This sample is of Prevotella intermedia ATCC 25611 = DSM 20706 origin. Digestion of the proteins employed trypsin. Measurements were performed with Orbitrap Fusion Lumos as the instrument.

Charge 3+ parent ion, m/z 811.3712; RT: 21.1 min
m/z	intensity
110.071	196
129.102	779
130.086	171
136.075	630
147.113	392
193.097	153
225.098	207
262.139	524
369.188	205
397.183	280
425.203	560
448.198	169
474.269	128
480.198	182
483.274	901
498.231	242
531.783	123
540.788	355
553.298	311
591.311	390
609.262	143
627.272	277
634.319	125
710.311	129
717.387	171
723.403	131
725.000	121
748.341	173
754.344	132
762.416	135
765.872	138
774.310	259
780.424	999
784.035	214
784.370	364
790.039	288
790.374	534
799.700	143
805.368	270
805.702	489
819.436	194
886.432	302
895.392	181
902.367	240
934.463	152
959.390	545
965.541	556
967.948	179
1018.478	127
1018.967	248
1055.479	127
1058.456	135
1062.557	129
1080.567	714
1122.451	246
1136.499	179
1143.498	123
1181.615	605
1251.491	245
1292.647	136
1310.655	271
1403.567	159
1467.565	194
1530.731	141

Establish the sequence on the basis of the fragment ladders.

Charge 3+ and m/z 811.3712 put the neutral mass of the precursor at 2431.092 Da.

For the y series, read from the C-terminus and start from water plus a proton (19.018):
y1 147.113: +128.095 = K
y2 262.139: +115.026 = D
y3 425.203: +163.064 = Y
y4 553.298: +128.095 = K
y6 723.403: +170.105 = possibly A + V, or G + L/I
y7 780.424: +57.021 = G
y9 965.541: +185.117 = possibly G + K
y10 1080.567: +115.026 = D
y11 1181.615: +101.048 = T
y12 1310.655: +129.040 = E
y14 1530.731: +220.076 = possibly G + Y
Beyond the last y ion, up to the whole peptide (MH+): 901.37 = an open gap

The b series goes from the N-terminus, and its starting value is a proton (1.007):
b 397.183: +396.176 = an open gap
b 498.231: +101.048 = T
b 627.272: +129.041 = E
b 774.310: +147.038 = M(+15.99)
b 902.367: +128.057 = Q
b 959.390: +57.023 = G
b 1122.451: +163.061 = Y
b 1251.491: +129.040 = E
b 1467.565: +216.074 = possibly D + T, or E + S

Result: {396.176}TEM[Oxidation]QGYETD{185.117}G{170.105}KYDK, incomplete where a mass is shown.

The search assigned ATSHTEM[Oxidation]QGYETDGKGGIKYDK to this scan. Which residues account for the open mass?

396.176 = ATSH (calculated 396.176)
185.117 = GK (calculated 185.116)
170.105 = GI (calculated 170.106)
Total: 2431.096 Da calculated, 2431.092 Da from the precursor.

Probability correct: 0.99
Identified fragments: y1 147.113 | y2 262.139 | y3 425.203 | y4 553.298 | y6 723.403 | y7 780.424 | y9 965.541 | y9²⁺ 483.274 | y10 1080.567 | y10²⁺ 540.788 | y11 1181.615 | y11²⁺ 591.311 | y12 1310.655 | y14 1530.731 | y14²⁺ 765.872 | y17²⁺ 967.948 | y19³⁺ 725.000 | b4 397.183 | b5 498.231 | b6 627.272 | b7 774.310 | b8 902.367 | b9 959.390 | b9²⁺ 480.198 | b10 1122.451 | b11 1251.491 | b13 1467.565 | b21²⁺ 1143.498 | y1-H2O 129.102 | y1-NH3 130.086 | y7-H2O 762.416 | y9-H2O²⁺ 474.269 | y10-H2O 1062.557 | y10-H2O²⁺ 531.783 | y12-H2O 1292.647 | b6-H2O 609.262 | b7-CH4SO 710.311 | b9-CH4SO 895.392 | b10-CH4SO 1058.456 | b13-CH4SO 1403.567 | a4 369.188 | precursor-CH4SO³⁺ 790.039 | precursor-H2O³⁺ 805.368 | precursor-NH3³⁺ 805.702 | int SH 225.098 | H immonium 110.071 | Y immonium 136.075 | precursor-CH4SO³⁺ M+1 790.374